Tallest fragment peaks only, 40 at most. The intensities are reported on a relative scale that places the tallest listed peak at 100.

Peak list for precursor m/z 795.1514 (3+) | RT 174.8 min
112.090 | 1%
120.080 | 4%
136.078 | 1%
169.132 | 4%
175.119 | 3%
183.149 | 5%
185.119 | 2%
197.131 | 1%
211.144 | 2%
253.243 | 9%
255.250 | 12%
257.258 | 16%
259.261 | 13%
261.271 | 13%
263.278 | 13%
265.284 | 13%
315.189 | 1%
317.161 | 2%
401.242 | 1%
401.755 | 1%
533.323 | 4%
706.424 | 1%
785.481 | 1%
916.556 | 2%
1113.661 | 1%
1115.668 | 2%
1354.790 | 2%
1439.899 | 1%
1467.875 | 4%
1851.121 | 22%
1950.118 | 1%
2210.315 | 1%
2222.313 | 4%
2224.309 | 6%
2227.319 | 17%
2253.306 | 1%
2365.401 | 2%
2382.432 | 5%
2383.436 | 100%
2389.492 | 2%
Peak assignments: 120.080 = Imm-F | 175.119 = y1 | 401.755 = b4^2 | 533.323 = b2 | 706.424 = y6 | 785.481 = b4-NH3 | 916.556 = y8 | 1354.790 = b10 | 1467.875 = b11 | 1851.121 = y17 | 2383.436 = parent
Putative IDs:
- [TMTpro]-IDLRPVLGEGLPILASFLR | 90%
Chemical formula: C105[13C]7H188N26[15N]2O28
Matched intensity: 48%
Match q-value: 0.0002
Measured neutral mass: 2382.432 Da
Order not shown by the fragments: I1-D2, L3-R4, P5-G10, P12-I13, L14-L18

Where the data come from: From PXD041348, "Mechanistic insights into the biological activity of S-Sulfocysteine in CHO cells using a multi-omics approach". Species of origin: Cricetulus griseus. Digestion protease: trypsin. Run on timsTOF Pro.